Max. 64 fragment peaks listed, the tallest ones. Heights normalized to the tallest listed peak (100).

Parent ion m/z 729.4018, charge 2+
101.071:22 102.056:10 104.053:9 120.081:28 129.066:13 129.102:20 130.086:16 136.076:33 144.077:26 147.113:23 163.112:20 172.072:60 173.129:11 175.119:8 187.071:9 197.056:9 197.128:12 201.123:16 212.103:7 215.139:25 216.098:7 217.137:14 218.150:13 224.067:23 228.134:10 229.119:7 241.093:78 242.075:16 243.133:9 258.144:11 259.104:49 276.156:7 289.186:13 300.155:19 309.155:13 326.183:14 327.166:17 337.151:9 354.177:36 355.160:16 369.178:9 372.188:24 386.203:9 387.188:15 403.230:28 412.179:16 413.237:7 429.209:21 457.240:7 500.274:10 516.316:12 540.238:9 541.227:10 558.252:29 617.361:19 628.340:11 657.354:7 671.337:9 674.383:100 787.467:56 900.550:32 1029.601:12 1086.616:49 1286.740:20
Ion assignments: {"imm. Q": 101.071, "imm. E": 102.056, "y1-H2O": 129.102, "y1-NH3": 130.086, "a1": 144.077, "y1": 147.113, "b1": 172.072, "int. GE": 187.071, "int. TL-H2O": 197.128, "y2-NH3": 201.123, "int. TL": 215.139, "y2": 218.150, "int. LN": 228.134, "b2-H2O": 241.093, "b2-NH3": 242.075, "int. EL": 243.133, "int. SLG": 258.144, "b2": 259.104, "y3": 289.186, "int. LGE": 300.155, "b3-H2O": 354.177, "b3-NH3": 355.160, "b3": 372.188, "y4-NH3": 386.203, "int. SLGE": 387.188, "y4": 403.230, "b4-NH3": 412.179, "int. LGEL": 413.237, "b4": 429.209, "y5": 516.316, "b5-H2O": 540.238, "b5-NH3": 541.227, "b5": 558.252, "y6": 617.361, "y7-NH3": 657.354, "b6": 671.337, "y7": 674.383, "y8": 787.467, "y9": 900.550, "y10": 1029.601, "y11": 1086.616, "y13": 1286.740}
Leading candidate: [+43.0058]-QSLGELIGTLNAAK
Certainty: 0.99
PTMs: carbamylation on the N-terminus
Molecular formula: C62H108N18O22
Precursor error: +0.3 ppm
Explained intensity: 78%
Cleavages seen: 13 of 13
Taxon: Homo sapiens
Precursor neutral mass: 1456.789 Da
Stretches of unproven order: none

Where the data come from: The analysed material came from Homo sapiens. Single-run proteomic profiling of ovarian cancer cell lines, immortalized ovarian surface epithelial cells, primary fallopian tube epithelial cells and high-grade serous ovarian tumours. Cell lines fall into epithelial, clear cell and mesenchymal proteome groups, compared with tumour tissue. The sample: material: cell line; strain: JHOS2. The protease here was trypsin. Peptide fragmentation: HCD.